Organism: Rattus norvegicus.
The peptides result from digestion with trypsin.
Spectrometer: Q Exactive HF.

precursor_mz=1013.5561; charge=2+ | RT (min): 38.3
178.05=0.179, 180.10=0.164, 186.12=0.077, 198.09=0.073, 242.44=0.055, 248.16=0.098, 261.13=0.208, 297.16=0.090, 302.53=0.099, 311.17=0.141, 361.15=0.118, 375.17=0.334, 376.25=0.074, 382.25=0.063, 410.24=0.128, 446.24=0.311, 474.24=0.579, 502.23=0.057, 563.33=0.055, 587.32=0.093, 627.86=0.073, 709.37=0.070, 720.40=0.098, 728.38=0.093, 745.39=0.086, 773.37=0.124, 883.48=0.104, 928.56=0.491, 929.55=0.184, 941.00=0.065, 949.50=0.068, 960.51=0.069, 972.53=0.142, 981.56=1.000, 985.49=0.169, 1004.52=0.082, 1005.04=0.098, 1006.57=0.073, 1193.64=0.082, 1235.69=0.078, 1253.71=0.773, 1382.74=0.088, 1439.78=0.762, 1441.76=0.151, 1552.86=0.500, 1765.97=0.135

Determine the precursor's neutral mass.
2025.098 Da, i.e. (m/z − 1.00728) × 2.

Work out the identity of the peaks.
248.16 y2; 261.13 b2; 311.17 b3-CH4SO; 361.15 internal-M[+15.9949]NV; 375.17 b3; 376.25 y3; 410.24 b4-CH4SO; 446.24 a4; 474.24 b4; 587.32 b5; 720.40 y13^2+; 745.39 a7; 773.37 b7; 883.48 y16^2+; 928.56 y8; 1005.04 precursor-NH3^2+; 1235.69 y11-H2O; 1253.71 y11; 1382.74 y12; 1439.78 y13; 1552.86 y14; 1765.97 y16

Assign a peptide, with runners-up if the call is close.
  IM[+15.9949]NVIGEPIDERGPIKTK, probability 99%